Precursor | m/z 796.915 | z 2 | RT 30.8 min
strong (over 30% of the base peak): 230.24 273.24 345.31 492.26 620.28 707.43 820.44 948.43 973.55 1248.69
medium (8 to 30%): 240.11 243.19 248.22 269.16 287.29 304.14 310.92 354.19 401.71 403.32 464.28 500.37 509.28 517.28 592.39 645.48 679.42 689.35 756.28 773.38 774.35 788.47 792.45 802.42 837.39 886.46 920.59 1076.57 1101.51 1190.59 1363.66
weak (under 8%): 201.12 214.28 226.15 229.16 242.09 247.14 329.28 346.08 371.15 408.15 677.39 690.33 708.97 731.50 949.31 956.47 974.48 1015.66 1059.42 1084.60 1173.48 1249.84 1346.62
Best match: (+229.16)-DFQSLQQNVER, 99%
Modified residues: a TMT 6/10/11-plex tag on the N-terminus; Theoretical neutral mass: 1591.8157 Da; Matched intensity: 66%; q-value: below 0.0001; Precursor neutral mass: 1591.815 Da; Order not shown by the fragments: E10-R11
Peak assignments: y2 304.14; b1 345.31; y3 403.32; a2 464.28; b2 492.26; y4 517.28; a3 592.39; b3 620.28; a4 679.42; b4-18 689.35; b4 707.43; y6-17 756.28; y6 773.38; a5 792.45; b5-18 802.42; b5 820.44; y7 886.46; b6 948.43; b6 isotope 949.31; y8-17 956.47; y8 973.55; y8 isotope 974.48; b7-17 1059.42; b7 1076.57; y9-17 1084.60; y9 1101.51; b8-17 1173.48; b8 1190.59; y10 1248.69; y10 isotope 1249.84

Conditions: The sample was taken from Mus musculus. Mice were treated with chemotherapy (doxorubicin, cyclophosphamide and paclitaxel) to relate intestinal inflammation, gut microbiome changes and cognitive changes. Proteins were quantified in one TMT multiplex combining treated and control samples, split into basic-pH super-fractions. For digestion, trypsin was used. Instrument used: Orbitrap Eclipse. Fragment tolerance: 0.5 m/z.